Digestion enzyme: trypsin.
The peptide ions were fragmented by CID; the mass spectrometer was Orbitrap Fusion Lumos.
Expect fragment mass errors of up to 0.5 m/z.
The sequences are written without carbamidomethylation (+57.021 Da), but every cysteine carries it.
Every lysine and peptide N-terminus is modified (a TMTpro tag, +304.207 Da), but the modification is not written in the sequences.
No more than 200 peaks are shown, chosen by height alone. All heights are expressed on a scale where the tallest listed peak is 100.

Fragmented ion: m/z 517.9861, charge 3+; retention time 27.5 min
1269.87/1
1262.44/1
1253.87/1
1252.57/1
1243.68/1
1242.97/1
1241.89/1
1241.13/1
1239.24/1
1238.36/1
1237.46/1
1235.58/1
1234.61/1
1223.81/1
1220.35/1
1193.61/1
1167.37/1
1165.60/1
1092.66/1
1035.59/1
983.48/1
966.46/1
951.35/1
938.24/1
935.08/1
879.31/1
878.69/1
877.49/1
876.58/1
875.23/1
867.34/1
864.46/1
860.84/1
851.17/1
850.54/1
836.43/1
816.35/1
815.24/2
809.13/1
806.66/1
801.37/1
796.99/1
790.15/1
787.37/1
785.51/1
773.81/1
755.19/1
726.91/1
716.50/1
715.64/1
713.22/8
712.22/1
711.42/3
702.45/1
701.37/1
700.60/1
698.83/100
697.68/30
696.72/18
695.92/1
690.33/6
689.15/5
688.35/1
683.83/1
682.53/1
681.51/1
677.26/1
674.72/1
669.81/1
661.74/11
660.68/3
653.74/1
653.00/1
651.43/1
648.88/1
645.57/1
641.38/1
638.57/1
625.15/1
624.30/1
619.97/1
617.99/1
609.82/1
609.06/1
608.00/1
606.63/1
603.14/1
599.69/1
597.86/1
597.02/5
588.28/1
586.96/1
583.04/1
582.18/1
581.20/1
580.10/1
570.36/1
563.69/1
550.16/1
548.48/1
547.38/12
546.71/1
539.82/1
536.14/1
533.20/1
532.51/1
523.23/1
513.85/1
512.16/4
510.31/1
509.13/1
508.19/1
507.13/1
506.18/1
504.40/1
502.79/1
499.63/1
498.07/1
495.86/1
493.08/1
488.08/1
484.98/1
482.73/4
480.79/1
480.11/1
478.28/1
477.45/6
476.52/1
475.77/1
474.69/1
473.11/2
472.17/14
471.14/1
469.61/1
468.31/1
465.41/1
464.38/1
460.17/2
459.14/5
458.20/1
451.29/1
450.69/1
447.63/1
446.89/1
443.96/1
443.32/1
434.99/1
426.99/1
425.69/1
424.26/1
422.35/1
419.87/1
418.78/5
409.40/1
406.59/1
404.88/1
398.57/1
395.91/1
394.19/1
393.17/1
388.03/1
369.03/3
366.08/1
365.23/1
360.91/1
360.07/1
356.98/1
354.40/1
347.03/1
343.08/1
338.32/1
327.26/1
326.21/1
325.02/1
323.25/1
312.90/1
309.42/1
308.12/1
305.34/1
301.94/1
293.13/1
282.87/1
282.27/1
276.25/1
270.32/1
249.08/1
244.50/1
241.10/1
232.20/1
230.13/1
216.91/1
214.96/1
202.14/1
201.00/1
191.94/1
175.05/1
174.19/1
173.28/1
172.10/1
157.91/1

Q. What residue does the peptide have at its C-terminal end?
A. It is arginine (R).

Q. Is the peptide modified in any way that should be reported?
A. Nope.

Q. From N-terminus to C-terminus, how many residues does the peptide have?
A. 8 amino acid residues.

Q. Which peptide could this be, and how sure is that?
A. KVQEVQGR
ID confidence: very high

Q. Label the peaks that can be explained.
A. [(418.78, "b2++"), (459.14, "y4"), (460.17, "y4 13C"), (482.73, "b3++"), (512.16, "precursor-H2O+++"), (547.38, "b4++"), (597.02, "b5++")]

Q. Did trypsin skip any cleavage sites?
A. Missed cleavages: 1; C-terminal to K1.